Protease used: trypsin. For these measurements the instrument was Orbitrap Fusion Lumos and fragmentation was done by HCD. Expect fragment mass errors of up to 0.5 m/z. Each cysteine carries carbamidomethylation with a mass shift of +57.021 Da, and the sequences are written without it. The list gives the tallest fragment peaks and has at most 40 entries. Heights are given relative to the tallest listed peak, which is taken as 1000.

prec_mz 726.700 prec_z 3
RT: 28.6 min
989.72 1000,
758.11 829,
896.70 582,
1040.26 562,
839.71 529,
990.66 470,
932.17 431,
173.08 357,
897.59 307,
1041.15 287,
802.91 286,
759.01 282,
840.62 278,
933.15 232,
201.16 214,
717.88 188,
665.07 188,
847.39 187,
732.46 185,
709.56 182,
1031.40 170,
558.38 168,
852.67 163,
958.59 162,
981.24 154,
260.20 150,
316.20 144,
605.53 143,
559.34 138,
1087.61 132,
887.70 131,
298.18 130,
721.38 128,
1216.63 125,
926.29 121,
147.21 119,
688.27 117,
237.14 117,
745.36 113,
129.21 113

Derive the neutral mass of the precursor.
(m/z − 1.00728) × 3 = 2177.078 Da.

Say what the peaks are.
y17(2+) 989.72, y13(2+) 758.11, y15(2+) 896.70, y18(2+) 1040.26, y14(2+) 839.71, y16(2+) 932.17, a2 173.08, b2 201.16, y11(2+) 665.07, y8 958.59, y2 260.20, b3 316.20, y9 1087.61, y15-H2O(2+) 887.70, b3-H2O 298.18, b7 721.38, y1 147.21, y1-H2O 129.21

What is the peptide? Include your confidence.
1) VTDANYGELQEHKAQAYLK (99%)

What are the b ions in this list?
b2, b3 and b7.

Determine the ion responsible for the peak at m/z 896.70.
The ion y15(2+) gives the peak at m/z 896.70; it corresponds to the last 15 residues (NYGELQEHKAQAYLK), charge 2+.

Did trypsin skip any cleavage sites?
Yes: after K13 (1 in all).

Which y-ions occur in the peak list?
y1, y2, y8, y9, y11, y13, y14, y15, y16, y17 and y18.